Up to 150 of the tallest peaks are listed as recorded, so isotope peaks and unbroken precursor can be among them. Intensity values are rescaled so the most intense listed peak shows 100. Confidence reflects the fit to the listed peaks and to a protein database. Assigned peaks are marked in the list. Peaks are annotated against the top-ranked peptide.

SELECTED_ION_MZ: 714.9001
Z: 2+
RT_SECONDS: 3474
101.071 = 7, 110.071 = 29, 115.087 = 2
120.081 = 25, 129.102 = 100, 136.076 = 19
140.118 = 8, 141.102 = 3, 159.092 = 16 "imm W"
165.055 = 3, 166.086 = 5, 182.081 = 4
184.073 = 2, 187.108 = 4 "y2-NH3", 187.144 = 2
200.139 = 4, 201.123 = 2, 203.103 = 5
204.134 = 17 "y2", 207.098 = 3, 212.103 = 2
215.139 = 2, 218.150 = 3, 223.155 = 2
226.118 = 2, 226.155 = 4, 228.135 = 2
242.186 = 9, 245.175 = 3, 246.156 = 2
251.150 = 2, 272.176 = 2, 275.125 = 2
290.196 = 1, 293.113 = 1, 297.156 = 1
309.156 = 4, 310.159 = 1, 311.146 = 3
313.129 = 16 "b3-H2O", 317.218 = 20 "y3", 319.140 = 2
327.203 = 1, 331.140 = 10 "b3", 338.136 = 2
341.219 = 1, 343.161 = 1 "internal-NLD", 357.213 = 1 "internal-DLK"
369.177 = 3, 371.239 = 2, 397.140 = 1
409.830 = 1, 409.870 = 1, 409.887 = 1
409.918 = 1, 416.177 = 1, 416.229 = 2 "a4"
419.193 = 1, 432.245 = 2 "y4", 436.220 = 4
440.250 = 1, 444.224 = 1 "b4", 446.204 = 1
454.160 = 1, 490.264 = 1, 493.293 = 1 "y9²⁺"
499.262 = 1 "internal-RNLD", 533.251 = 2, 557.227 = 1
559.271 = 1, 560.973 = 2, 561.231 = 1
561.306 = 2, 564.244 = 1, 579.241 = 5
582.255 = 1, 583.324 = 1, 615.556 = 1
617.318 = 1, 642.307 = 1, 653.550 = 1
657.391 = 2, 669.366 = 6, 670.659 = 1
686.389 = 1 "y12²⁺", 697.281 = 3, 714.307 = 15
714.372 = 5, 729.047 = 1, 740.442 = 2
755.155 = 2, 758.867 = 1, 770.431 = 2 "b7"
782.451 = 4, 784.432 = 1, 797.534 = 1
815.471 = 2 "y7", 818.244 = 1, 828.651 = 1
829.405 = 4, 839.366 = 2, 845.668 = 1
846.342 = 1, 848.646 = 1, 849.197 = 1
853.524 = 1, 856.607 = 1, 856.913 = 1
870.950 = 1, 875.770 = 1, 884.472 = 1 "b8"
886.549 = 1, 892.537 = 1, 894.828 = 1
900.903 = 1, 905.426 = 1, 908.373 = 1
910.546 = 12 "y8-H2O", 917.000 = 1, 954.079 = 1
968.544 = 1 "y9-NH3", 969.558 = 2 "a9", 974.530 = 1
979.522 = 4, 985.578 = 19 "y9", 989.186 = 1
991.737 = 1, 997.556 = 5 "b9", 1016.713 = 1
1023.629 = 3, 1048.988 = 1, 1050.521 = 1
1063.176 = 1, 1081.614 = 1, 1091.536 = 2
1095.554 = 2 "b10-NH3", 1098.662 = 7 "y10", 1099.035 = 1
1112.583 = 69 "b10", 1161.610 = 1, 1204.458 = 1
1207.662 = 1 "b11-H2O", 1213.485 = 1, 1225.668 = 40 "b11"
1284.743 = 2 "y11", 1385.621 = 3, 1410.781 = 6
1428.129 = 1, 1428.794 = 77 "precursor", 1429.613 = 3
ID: GSWIGLRNLDLKG (secure)
PTMs: none
Precursor mass error: -2.0 ppm
Explained intensity: 44%
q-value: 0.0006
From protein: Low affinity immunoglobulin epsilon Fc receptor (FCER2, P06734)
Organism: Homo sapiens
Residues the ladder does not order: G5-L6, K12-G13

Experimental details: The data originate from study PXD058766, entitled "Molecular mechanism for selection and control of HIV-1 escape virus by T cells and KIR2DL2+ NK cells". Species listed for the study: Homo sapiens and Human immunodeficiency virus 1. Conditions of this sample: strain: CD4.221-C*12:02; material: B lymphoblastoid cells; treatment: HIV-1 NL4-3 PolV472A infection; genotype: virus Pol V472A mutant; time: 3 days post infection; extract: HLA class I peptides (W6/32 immunoprecipitation); fraction: even fraction pool. Prep note: protease digestion skipped. Note that the instrument was Q Exactive HF.